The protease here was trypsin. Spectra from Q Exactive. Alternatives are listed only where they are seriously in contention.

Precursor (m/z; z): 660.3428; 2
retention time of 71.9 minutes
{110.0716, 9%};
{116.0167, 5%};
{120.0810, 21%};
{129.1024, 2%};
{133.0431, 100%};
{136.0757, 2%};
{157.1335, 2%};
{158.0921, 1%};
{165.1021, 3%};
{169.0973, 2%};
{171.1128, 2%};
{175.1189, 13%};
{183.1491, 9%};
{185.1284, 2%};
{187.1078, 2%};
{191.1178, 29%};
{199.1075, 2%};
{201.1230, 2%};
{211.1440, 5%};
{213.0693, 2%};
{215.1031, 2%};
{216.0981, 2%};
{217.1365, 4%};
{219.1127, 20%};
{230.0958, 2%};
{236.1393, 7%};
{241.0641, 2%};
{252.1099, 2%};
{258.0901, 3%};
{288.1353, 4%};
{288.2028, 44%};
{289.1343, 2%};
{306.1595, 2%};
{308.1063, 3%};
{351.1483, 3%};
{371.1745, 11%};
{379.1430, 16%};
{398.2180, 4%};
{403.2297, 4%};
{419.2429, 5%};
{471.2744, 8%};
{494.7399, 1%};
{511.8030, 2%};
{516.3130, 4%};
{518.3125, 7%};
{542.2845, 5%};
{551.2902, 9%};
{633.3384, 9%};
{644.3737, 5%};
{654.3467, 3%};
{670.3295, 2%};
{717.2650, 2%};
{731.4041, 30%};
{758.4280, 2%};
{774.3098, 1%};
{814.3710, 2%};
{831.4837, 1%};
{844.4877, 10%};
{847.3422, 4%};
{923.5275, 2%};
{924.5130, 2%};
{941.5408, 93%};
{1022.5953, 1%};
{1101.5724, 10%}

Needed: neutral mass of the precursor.
1318.671 Da [(m/z − 1.00728) × 2].

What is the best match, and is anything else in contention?
AFC[Carbamidomethyl]PISQLDLR
How sure: 99%

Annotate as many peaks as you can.
133.04 imm C(cam)
941.54 y8
288.20 y2
731.40 y6
191.12 a2
120.08 imm F
219.11 b2
379.14 b3
175.12 y1
371.17 internal C[Carbamidomethyl]PI
1101.57 y9
844.49 y7
551.29 y9²⁺
183.15 internal PI-CO
471.27 y8²⁺
644.37 y5
542.28 y9-H2O²⁺
211.14 internal PI
403.23 y3
516.31 y4
351.15 a3
654.35 internal PISQLD
258.09 internal C[Carbamidomethyl]P
308.11 internal FC[Carbamidomethyl]
924.51 y8-NH3
201.12 internal IS
230.10 internal C[Carbamidomethyl]P-CO
923.53 y8-H2O
216.10 internal SQ
158.09 y1-NH3
Likely interfering peptide: IFHNTGPDNDSDHNELVVDVLMR [z=4] - y2 306.16, b3 398.22, y3 419.24, y4 518.31, y5 633.34, b6 670.33